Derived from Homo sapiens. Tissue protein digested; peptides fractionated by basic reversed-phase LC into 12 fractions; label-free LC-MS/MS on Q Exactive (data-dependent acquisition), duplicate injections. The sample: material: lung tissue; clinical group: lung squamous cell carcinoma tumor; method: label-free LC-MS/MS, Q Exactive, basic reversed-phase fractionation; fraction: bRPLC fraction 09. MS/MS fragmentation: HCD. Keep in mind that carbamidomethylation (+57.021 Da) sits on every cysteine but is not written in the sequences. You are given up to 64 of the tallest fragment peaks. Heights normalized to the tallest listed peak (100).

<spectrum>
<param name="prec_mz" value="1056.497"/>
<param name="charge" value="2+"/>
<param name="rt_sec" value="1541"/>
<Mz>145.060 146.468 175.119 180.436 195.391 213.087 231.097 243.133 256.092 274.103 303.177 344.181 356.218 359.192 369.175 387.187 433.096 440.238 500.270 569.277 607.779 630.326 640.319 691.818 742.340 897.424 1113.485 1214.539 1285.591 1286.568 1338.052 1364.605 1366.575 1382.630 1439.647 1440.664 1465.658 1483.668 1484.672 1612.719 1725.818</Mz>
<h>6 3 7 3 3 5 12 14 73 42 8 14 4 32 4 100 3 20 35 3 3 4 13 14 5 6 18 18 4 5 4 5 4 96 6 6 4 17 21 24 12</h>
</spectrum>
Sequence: (carb)-TEILETPATSEQEAEHQR
Confidence: 99%
Mods: carbamylation on the N-terminus
Chemical formula: C86H138N26O36
Calculated monoisotopic mass: 2110.9767 Da
Explained intensity: 94%
Bonds covered: 15 of 17
Protein match: Ras GTPase-activating-like protein IQGAP1 (IQGAP1, P46940)
Protein positions: 1405-1422
Taxon: Homo sapiens
Order not shown by the fragments: S10-E11, Q12-E13
Fragment ions:
175.119  y1
303.177  y2
440.238  y3
569.277  y4
640.319  y5
897.424  y7
1113.485  y9
1214.539  y10
607.779  y10^2+
1285.591  y11
1382.630  y12
691.818  y12^2+
1483.668  y13
742.340  y13^2+
1612.719  y14
1725.818  y15
145.060  b1
274.103  b2
387.187  b3
500.270  b4
1364.605  y12-18
1465.658  y13-18
256.092  b2-18
369.175  b3-18
359.192  a3
213.087  internal-ET-18
231.097  internal-ET
243.133  internal-EI
344.181  internal-LET
356.218  internal-EIL
1484.672  y13 M+1